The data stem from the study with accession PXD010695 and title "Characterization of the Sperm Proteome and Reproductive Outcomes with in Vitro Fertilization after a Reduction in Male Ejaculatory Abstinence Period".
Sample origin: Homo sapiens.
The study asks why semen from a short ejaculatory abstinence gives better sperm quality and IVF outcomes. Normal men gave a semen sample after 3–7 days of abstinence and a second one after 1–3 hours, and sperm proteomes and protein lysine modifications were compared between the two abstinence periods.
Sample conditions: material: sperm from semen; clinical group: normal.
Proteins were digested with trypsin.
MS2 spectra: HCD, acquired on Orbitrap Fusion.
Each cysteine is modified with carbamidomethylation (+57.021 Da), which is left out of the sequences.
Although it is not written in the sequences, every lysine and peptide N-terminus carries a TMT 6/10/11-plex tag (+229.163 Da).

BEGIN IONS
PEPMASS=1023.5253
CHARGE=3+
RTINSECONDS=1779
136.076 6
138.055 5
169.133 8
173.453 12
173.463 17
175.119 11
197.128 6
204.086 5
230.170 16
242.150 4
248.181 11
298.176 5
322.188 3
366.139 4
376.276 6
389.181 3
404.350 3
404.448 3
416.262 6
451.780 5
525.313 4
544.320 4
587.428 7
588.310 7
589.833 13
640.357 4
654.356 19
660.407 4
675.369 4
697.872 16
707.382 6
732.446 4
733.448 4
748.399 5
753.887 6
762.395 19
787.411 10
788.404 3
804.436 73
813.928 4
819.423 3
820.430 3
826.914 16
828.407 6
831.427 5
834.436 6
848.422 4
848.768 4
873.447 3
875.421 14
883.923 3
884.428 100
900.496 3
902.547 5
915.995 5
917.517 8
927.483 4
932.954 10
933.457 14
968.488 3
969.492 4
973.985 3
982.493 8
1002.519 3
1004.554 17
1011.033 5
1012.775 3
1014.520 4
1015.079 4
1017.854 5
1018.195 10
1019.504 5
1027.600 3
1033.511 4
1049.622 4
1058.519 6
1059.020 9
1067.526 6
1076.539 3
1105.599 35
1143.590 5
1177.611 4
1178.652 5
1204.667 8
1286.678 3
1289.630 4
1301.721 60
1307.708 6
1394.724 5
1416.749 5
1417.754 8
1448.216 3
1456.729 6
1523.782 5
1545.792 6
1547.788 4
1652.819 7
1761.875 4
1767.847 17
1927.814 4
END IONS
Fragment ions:
| m/z | ion |
|---|---|
| 175.119 | y1 +R |
| 416.262 | y3 +LQ |
| 544.320 | y4 +Q |
| 707.382 | y5 +Y |
| 804.436 | y6 +P |
| 917.517 | y7 +I |
| 1004.554 | y8 +S |
| 1105.599 | y9 +T |
| 1204.667 | y10 +V |
| 1301.721 | y11 +P |
| 1416.749 | y12 +D |
| 1545.792 | y13 +E |
| 1761.875 | y15 +SE |
| 587.428 | b1 +K |
| 902.547 | b3 +WE |
| 451.780 | b3²⁺ |
| 1049.622 | b4 +F |
| 525.313 | b4²⁺ |
| 1178.652 | b5 +E |
| 589.833 | b5²⁺ |
| 1307.708 | b6 +E |
| 654.356 | b6²⁺ |
| 1394.724 | b7 +S |
| 697.872 | b7²⁺ |
| 1523.782 | b8 +E |
| 762.395 | b8²⁺ |
| 1652.819 | b9 +E |
| 826.914 | b9²⁺ |
| 1767.847 | b10 +D |
| 884.428 | b10²⁺ |
| 932.954 | b11²⁺ +P |
| 982.493 | b12²⁺ +V |
| 787.411 | y6-NH3 |
| 900.496 | y7-NH3 |
| 753.887 | b8-NH3²⁺ |
| 875.421 | b10-H2O²⁺ |
| 1067.526 | b14-H2O²⁺ |
| 1017.854 | p-NH3³⁺ |
| 169.133 | internal PV-CO |
| 197.128 | internal PV |
| 242.150 | internal QL |
| 298.176 | internal PVT |
| 389.181 | internal PYQ |
| 136.076 | immonium Y |
| 230.170 | whole tag |
| 933.457 | b11²⁺+i |
| 1018.195 | p-NH3³⁺+i |
| 1417.754 | y12+i |
ID: KWEFEESEEDPVTSIPYQLQR
Certainty: secure, 99%
Alternative assignments: none in contention
Share of listed intensity explained: 72%
From protein: Ubiquitin carboxyl-terminal hydrolase 47 (USP47, Q96K76)
Protein's organism: Homo sapiens
Observed mass: 3067.554 Da
Termini: one end was not made by the enzyme